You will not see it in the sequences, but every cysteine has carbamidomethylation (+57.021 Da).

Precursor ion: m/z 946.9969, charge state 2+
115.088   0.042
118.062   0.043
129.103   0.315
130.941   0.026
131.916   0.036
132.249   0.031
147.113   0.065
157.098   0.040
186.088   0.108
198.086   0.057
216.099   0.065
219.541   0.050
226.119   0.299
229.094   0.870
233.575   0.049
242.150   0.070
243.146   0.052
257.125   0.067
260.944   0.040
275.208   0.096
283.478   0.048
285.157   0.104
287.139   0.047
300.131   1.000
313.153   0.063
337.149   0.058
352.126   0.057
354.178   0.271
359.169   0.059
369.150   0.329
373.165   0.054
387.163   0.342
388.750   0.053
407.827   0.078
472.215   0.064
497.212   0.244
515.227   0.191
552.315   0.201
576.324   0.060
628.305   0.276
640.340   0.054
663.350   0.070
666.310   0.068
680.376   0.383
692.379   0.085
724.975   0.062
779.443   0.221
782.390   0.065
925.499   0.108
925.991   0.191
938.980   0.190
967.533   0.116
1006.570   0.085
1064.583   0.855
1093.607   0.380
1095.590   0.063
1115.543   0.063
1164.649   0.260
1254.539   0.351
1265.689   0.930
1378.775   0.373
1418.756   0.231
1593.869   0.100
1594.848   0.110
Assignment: [+43.0058]-GQASQITASNLVQNYKK
Confidence: confident
Elemental formula: C80H133N25O28
Calculated monoisotopic mass: 1891.9752 Da
Error: +2.1 ppm
Matched intensity: 61%
Cleavages seen: 13 of 16
Protein match: DNA replication complex GINS protein PSF3 (GINS3, Q9BRX5)
Position in protein: 192-208
Neutral mass: 1891.979 Da
Ions assigned:
129.103	y1-H2O+
147.113	y1+
198.086	internal SQ-H2O
216.099	internal SQ
229.094	b2+
242.150	internal QI
275.208	y2+
300.131	b3+
359.169	a4+
369.150	b4-H2O+
387.163	b4+
497.212	b5-H2O+
515.227	b5+
552.315	y4+
628.305	b6+
663.350	y5-NH3+
680.376	y5+
779.443	y6+
1006.570	y8+
1093.607	y9+
1164.649	y10+
1265.689	y11+
1378.775	y12+
1593.869	y14+

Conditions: This sample is of Homo sapiens origin. Sample conditions: strain: HEK293T; material: cells; method: Q Exactive, data-dependent MS/MS. The proteins were cleaved with trypsin. The experiment used HCD for fragmentation.